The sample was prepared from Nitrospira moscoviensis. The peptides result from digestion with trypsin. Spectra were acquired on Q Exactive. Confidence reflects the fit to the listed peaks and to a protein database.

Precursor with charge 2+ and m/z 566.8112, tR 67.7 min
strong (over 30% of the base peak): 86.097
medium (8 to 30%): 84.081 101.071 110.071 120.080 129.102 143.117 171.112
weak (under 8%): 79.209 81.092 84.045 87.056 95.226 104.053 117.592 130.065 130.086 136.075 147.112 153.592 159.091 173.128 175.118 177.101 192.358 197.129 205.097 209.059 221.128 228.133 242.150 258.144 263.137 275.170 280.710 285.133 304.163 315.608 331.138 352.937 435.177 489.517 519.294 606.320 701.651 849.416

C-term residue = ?
Lysine (K).

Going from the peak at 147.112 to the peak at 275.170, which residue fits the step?
Gap: 128.058 | Match: glutamine (Q) | Residue mass: 128.059

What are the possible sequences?
#1 IGIGWSMIQK - 0.99

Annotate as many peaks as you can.
84.045: imm. Q-NH3 | 84.081: imm. K-NH3 | 86.097: imm. L/I | 101.071: imm. Q | 104.053: imm. M | 129.102: y1-H2O+ | 130.086: y1-NH3+ | 143.117: a2+ | 147.112: y1+ | 159.091: imm. W | 171.112: b2+ | 228.133: int. GIG | 242.150: int. IQ | 258.144: y2-NH3+ | 275.170: y2+ | 331.138: int. GWS | 519.294: y4+ | 606.320: y5+ | 849.416: y7+

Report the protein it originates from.
Probable DNA ligase (lig, A0A0K2GHU0), residues 54 to 63.

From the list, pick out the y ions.
y1, y2, y4, y5 and y7.